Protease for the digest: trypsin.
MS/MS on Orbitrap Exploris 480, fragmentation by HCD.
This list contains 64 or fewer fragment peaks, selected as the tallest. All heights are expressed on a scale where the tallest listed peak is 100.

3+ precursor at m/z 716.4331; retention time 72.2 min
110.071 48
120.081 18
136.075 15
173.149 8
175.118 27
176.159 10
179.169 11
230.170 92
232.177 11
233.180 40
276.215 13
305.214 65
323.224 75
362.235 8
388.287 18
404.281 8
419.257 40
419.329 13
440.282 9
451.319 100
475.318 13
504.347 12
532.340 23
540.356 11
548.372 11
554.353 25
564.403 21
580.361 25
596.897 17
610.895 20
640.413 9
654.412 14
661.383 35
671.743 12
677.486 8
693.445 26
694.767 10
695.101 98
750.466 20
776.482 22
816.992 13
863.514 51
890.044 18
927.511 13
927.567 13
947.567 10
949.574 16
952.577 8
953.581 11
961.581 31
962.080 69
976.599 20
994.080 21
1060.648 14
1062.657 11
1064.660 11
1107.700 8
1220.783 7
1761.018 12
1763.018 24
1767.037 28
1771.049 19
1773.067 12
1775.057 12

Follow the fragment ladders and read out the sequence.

Precursor record: m/z 716.4331 | charge 3+ | neutral mass 2146.277 Da.

y ions in order from the C-terminus, measured from water plus a proton (19.018):
y1 451.319: +432.301 = K(+304.21)
y2 580.361: +129.042 = E
y3 693.445: +113.084 = L/I
y5 927.511: +234.066 = possibly M(+15.99) + S
Step from the final y ion to the whole peptide (MH+): 1219.77 = a gap of unknown composition

Starting from a proton (1.007), the b series reads from the N-terminus:
b1 419.257: +418.250 = N with the terminal +304.21
b2 532.340: +113.083 = L/I
b? 1107.700: +575.360 = a gap of unknown composition
b? 1220.783: +113.083 = L/I

What the steps support is [TMTpro]-NL<gap 575.360>L<gap 234.066>LEK[TMTpro]; they leave the rest open. L stands for leucine or isoleucine, which have the same mass.

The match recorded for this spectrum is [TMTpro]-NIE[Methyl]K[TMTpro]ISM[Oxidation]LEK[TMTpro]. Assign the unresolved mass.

E[Methyl]K[TMTpro] accounts for the 575.360 gap (calc. 575.360).
SM[Oxidation] accounts for the 234.066 gap (calc. 234.067).
The whole peptide comes to 2146.285 Da, against 2146.277 measured.

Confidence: high, 90%
Peaks accounted for: 451.32 = y1; 695.10 = p-CH4SO+++; 305.21 = tag ion; 863.51 = y5-CH4SO; 419.26 = b1; 693.45 = y3; 554.35 = b4++; 580.36 = y2; 532.34 = b2; 776.48 = y4-CH4SO; 976.60 = y6-CH4SO; 610.90 = b5++; 654.41 = b6++; 927.51 = y5; 504.35 = a2; 1107.70 = b4; 1220.78 = b5